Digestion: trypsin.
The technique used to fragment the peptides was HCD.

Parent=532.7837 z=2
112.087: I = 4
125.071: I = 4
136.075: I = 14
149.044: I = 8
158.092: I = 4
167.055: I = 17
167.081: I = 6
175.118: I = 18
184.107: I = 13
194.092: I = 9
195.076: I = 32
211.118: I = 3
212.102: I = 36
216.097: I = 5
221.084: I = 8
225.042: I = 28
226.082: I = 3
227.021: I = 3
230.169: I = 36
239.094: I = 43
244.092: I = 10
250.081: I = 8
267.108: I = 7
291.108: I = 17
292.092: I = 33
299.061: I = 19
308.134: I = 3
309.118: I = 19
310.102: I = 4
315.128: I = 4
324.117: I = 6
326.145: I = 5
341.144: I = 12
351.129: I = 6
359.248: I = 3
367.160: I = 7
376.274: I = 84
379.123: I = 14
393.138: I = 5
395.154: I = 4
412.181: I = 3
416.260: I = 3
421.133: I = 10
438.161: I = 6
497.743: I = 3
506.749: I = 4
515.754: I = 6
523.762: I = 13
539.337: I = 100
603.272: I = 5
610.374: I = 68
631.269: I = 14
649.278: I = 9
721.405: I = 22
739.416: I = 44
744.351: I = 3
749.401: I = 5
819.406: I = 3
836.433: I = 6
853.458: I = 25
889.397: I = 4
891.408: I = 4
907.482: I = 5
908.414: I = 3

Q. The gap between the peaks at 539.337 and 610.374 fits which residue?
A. The gap comes to 71.037. The residue that fits is alanine (A), residue mass 71.037.

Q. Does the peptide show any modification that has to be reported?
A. Yes. To report: a TMT 6/10/11-plex tag on K7.

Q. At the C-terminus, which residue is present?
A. Lysine, symbol K.

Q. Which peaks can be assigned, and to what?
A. 376.274 [y1 +K(+229.16)] | 539.337 [y2 +Y] | 610.374 [y3 +A] | 739.416 [y4 +E] | 853.458 [y5 +N] | 212.102 [b2 +NP] | 326.145 [b3 +N] | 359.248 [y1-NH3] | 721.405 [y4-H2O] | 836.433 [y5-NH3] | 194.092 [b2-H2O] | 195.076 [b2-NH3] | 308.134 [b3-H2O] | 309.118 [b3-NH3] | 438.161 [b4-NH3] | 184.107 [a2] | 216.097 [int NE-CO] | 226.082 [int NE-H2O] | 244.092 [int NE] | 315.128 [int NEA] | 341.144 [int PNE] | 412.181 [int PNEA] | 136.075 [imm(Y)] | 230.169 [cleaved tag]

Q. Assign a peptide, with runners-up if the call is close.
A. NPNEAYK(+229.16)
Probability: 99%

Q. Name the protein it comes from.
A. Uncharacterized protein (CHLRE_08g362650v5, A0A2K3DGM1), residues 1339 to 1345 (shared; other genes: 1).

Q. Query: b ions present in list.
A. b2 and b3.

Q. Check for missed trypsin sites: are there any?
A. No missed cleavages.